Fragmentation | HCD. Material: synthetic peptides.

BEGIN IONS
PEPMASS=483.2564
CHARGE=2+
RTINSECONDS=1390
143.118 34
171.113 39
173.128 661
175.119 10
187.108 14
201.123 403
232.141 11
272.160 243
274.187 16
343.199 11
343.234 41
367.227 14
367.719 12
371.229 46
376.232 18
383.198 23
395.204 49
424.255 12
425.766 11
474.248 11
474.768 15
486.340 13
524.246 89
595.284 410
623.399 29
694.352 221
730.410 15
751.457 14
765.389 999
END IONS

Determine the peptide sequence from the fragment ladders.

Taking the precursor at m/z 483.2564 with its charge of 2+, we get a neutral mass of 964.498 Da.

y series, reading in from the C-terminus, initial value water plus a proton (19.018):
y1 175.119: +156.101 = R
y2 232.141: +57.022 = G
y3 395.204: +163.063 = Y
y4 524.246: +129.042 = E
y5 595.284: +71.038 = A
y6 694.352: +99.068 = V
y7 765.389: +71.037 = A
MH+ exceeds the last y ion by 200.12, corresponding to a gap, perhaps L/I + S, or T + V

The b series goes from the N-terminus, and its starting value is a proton (1.007):
b2 201.123: +200.116 = a gap, perhaps L/I + S, or T + V
b3 272.160: +71.037 = A
b4 371.229: +99.069 = V

These steps get as far as <200.116>AVAEYGR, leaving the gaps open.

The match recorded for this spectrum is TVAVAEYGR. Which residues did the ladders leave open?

TV accounts for the 200.116 gap (calc. 200.116).
Total: 964.498 Da calculated, 964.498 Da from the precursor.

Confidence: 99%
Peak annotations:
175.119	y1+ +R
232.141	y2+ +G
395.204	y3+ +Y
524.246	y4+ +E
595.284	y5+ +A
694.352	y6+ +V
765.389	y7+ +A
383.198	y7++
201.123	b2+ +TV
272.160	b3+ +A
371.229	b4+ +V
424.255	b5-H2O+
173.128	a2+
343.234	a4+
474.248	prec-H2O++
143.118	int VA-CO
171.113	int VA